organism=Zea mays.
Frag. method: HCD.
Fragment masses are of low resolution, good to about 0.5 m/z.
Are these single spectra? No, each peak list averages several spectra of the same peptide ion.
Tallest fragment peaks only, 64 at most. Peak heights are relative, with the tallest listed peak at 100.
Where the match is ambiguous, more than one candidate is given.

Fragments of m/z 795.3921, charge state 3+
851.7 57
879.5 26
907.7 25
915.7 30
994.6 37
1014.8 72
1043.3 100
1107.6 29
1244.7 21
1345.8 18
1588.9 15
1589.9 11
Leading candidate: ADIGPTQLNETHLDFDDLEIK
Assignment confidence: almost certain
Lower-ranked matches: none found
PTMs: none; Chemical formula: C104H162N26O38; Theoretical neutral mass: 2383.1543 Da; Backbone bonds with an ion: 10 of 20; Stretches of unproven order: A1-I3, P5-T6, N9-E10, F15-K21
Annotated peaks: 851.7 = y14^2+, 879.5 = y7, 915.7 = y15^2+, 994.6 = y8, 1014.8 = y17^2+, 1043.3 = y18^2+, 1107.6 = y9, 1244.7 = y10, 1345.8 = y11, 1588.9 = y13, 1589.9 = y13 M+1